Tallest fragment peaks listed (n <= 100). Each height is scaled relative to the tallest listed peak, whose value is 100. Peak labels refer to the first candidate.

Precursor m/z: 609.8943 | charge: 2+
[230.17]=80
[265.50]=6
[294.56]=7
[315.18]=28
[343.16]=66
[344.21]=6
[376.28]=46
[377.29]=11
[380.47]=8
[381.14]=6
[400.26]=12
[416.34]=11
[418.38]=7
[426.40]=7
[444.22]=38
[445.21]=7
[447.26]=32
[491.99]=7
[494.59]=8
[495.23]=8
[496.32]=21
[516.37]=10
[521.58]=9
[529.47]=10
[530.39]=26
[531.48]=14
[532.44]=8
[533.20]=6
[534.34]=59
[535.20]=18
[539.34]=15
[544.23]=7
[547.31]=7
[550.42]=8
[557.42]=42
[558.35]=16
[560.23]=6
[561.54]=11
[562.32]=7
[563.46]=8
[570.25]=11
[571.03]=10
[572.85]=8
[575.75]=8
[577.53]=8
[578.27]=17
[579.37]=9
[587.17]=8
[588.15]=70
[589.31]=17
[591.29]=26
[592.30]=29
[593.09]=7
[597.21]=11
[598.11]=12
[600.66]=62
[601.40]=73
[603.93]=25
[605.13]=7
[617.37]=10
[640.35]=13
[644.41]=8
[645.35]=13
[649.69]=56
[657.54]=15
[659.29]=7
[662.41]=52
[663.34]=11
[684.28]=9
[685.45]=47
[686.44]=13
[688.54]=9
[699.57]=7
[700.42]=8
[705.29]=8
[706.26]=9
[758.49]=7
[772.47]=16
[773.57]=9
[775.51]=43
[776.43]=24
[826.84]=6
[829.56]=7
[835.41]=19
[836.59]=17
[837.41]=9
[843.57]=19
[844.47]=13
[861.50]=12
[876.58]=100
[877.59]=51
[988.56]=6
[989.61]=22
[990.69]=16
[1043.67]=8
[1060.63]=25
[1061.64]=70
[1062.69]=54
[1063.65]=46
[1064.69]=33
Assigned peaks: 376.28 y1 +K(+229.16) | 447.26 y2 +A | 534.34 y3 +S | 662.41 y4 +Q | 775.51 y5 +L | 876.58 y6 +T | 343.16 b1 +(+229.16)-L | 444.22 b2 +T | 557.42 b3 +L | 685.45 b4 +Q | 772.47 b5 +S | 843.57 b6 +A | 516.37 y3-H2O | 644.41 y4-H2O | 645.35 y4-NH3 | 758.49 y5-NH3 | 426.40 b2-H2O | 539.34 b3-H2O | 315.18 a1 | 416.34 a2 | 529.47 a3 | 600.66 precursor-H2O 2+ | 377.29 y1 M+1 | 445.21 b2 M+1 | 535.20 y3 M+1 | 558.35 b3 M+1 | 663.34 y4 M+1 | 686.44 b4 M+1 | 773.57 b5 M+1 | 776.43 y5 M+1 | 844.47 b6 M+1 | 877.59 y6 M+1
Top hit: (+229.16)-LTLQSAK(+229.16) [99%]
Mods: a TMT 6/10/11-plex tag on the N-terminus and a TMT 6/10/11-plex tag on K7 | Formula: C49[13C]8H101N11[15N]2O15 | Calculated monoisotopic mass: 1217.7749 Da | Error: -0.7 ppm | Share of listed intensity explained: 44% | Backbone bonds with an ion: 6 of 6 | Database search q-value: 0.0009 | Protein's organism: Homo sapiens | Order taken from the database: none

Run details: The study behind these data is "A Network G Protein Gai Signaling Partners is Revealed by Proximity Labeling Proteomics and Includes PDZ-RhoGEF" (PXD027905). Organism: Homo sapiens. Digestion was done with trypsin. Acquisition: CID on Orbitrap Fusion. Expect fragment mass errors of up to 0.5 m/z.